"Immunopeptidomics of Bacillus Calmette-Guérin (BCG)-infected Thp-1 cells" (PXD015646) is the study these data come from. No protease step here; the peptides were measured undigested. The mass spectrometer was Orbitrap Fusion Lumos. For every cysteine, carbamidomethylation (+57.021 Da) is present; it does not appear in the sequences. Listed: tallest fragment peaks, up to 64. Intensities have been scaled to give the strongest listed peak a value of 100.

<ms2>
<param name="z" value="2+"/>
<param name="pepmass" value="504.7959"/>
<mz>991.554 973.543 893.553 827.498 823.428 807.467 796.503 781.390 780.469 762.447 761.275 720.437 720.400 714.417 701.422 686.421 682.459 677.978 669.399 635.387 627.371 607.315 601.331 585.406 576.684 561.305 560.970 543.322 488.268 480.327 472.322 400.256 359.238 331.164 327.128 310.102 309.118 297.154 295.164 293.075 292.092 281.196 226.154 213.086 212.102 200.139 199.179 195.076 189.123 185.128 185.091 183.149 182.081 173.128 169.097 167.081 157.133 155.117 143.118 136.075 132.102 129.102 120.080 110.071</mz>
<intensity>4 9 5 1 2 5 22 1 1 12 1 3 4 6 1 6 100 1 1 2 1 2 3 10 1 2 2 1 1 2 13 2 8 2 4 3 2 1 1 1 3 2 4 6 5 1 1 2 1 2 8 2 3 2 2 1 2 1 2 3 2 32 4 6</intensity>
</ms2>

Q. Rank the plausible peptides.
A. DPNPLIRAL
Certainty: secure
Close rivals: nothing close

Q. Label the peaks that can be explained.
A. 132.102 = y(1); 185.091 = a(2); 185.128 = y(2)-H2O; 195.076 = b(2)-H2O; 212.102 = PN internal; 213.086 = b(2); 309.118 = b(3)-H2O; 310.102 = b(3)-NH3; 327.128 = b(3); 359.238 = y(3); 472.322 = y(4); 480.327 = PLIR internal; 585.406 = y(5); 682.459 = y(6); 796.503 = y(7); 893.553 = y(8)

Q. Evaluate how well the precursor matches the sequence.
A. The error is +0.9 ppm, given a calculated m/z of 504.7955.

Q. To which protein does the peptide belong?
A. AP-1 complex subunit beta-1 (AP1B1, Q10567, Homo sapiens), residues 97 to 105 (not unique: other genes encoding it, 1).

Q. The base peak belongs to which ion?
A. That peak, m/z 682.459, is y(6): the last 6 residues (PLIRAL), charge 1+.